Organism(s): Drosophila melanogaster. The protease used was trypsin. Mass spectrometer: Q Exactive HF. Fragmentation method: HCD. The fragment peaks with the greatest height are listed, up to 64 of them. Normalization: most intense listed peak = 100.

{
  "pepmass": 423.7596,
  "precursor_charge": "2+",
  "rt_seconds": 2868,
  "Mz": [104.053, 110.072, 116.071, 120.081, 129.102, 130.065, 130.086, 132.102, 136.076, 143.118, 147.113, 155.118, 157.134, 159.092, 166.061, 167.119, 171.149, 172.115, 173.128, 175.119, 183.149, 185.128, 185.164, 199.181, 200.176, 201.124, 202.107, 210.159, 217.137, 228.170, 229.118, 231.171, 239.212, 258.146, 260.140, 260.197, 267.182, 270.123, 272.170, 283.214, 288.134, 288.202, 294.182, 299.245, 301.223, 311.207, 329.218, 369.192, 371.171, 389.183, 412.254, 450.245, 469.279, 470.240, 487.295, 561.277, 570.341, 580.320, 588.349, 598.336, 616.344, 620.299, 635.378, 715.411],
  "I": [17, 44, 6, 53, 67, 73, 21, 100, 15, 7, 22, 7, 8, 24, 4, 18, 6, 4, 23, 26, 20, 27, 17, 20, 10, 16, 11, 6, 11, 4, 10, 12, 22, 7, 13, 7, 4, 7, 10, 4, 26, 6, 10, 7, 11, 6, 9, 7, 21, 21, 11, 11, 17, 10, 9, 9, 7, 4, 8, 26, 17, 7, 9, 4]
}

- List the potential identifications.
  KVTWTVL
Estimated confidence: 90%

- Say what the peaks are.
  132.102 → y1+
598.336 → b5-H2O+
159.092 → imm. W
389.183 → int. TWT
371.171 → int. TWT-H2O
616.344 → b5+
231.171 → y2+
301.223 → a3+
200.176 → a2+
329.218 → b3+
588.349 → a5+
311.207 → b3-H2O+
210.159 → b2-H2O+
228.170 → b2+
715.411 → b6+